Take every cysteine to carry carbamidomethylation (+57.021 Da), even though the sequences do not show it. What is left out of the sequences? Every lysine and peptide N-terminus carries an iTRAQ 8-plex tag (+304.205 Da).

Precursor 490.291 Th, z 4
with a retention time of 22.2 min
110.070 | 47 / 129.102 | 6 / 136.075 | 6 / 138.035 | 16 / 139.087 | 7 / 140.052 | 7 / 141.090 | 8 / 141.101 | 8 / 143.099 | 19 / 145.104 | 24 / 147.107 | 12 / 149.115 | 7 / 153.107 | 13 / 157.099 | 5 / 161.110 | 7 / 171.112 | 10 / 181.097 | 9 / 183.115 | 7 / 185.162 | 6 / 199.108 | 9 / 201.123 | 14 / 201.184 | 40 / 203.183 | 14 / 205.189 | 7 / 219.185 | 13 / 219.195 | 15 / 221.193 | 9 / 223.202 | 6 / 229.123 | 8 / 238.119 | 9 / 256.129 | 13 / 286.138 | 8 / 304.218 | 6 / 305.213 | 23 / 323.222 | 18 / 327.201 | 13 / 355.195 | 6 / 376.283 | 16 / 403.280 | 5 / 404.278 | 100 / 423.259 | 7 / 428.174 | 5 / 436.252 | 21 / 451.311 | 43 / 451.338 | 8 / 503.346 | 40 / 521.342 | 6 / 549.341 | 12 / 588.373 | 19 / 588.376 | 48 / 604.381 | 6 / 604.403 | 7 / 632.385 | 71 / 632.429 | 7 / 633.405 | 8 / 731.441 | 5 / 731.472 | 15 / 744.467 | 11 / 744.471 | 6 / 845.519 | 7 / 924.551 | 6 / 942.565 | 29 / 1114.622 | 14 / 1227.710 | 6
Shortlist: {"VVEVLGDPTGVHK": 0.99}
Modified residues: only the fixed ones; Calculated mass: 1957.1458 Da; Explained intensity: 56%; Bond coverage: 10 of 12; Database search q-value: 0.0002; Precursor neutral mass: 1957.135 Da
Annotation:
451.311 → y1
588.376 → y2
744.467 → y4
845.519 → y5
423.259 → y5++
942.565 → y6
1114.622 → y8
1227.710 → y9
404.278 → b1
503.346 → b2
632.385 → b3
731.472 → b4
924.551 → y6-H2O
376.283 → a1
604.403 → a3
171.112 → internal LG
181.097 → internal PT-H2O
199.108 → internal PT
238.119 → internal PTG-H2O
256.129 → internal PTG
286.138 → internal LGD
355.195 → internal PTGV
110.070 → imm H
305.213 → tag ion

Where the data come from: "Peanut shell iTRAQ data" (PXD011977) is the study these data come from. Derived from Arachis hypogaea. For digestion, trypsin was used. Acquisition instrument: TripleTOF 5600.